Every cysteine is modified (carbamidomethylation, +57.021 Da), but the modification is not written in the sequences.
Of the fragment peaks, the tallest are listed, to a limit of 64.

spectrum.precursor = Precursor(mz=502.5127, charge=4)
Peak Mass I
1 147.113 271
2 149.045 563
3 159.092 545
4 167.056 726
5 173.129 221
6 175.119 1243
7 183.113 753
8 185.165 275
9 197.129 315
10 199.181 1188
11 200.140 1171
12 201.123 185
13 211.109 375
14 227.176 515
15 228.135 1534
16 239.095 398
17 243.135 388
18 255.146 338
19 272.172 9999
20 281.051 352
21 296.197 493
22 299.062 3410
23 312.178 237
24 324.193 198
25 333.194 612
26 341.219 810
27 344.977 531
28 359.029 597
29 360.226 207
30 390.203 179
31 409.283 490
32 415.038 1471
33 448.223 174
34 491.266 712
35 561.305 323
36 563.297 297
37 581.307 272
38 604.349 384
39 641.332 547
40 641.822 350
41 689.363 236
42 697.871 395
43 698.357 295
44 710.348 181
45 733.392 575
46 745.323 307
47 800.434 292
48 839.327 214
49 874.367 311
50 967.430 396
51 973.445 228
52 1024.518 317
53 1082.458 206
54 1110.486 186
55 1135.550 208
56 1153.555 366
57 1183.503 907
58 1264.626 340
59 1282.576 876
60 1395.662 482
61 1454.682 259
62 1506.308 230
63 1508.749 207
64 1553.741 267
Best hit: LNLLVTDKHVEGWDDPR
Certainty: 0.99
Not ruled out: -
Formula: C89H139N25O28 | Mass error: -0.2 ppm | Share of listed intensity explained: 49% | Bonds covered: 10 of 16 | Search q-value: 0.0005 | Measured neutral mass: 2006.022 Da
What each peak is: 175.119 y1, 272.172 y2, 745.323 y6, 874.367 y7, 973.445 y8, 1110.486 y9, 1454.682 y12, 1553.741 y13, 228.135 b2, 341.219 b3, 255.146 y2-NH3, 211.109 b2-NH3, 324.193 b3-NH3, 200.140 a2, 173.129 int VT-CO, 183.113 int VT-H2O, 199.181 int LL-CO, 201.123 int VT, 227.176 int LL, 159.092 immonium W

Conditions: Species of origin: Enterobacter cloacae. The study tests whether the membrane-permeabilizing enhancer NV716 lets oxadiazolone (OX) and cyclipostin/cyclophostin (CyC) inhibitors act on Enterobacter cloacae. It identifies their protein targets by click-chemistry activity-based protein profiling. Cultures were treated with alkyne probes iBPyneOX or CyC32yne plus NV716, or DMSO plus NV716 as the control. Biotin-clicked proteins were enriched on streptavidin and compared by label-free quantification. Conditions of this sample: strain: ATCC 23355; material: cell lysate; extract: streptavidin enrichment of click-labelled proteins. The enzyme used for digestion was trypsin. Measurements were performed with Q Exactive Plus as the instrument. Fragments with a clear isotope pattern were recalculated as singly charged ions.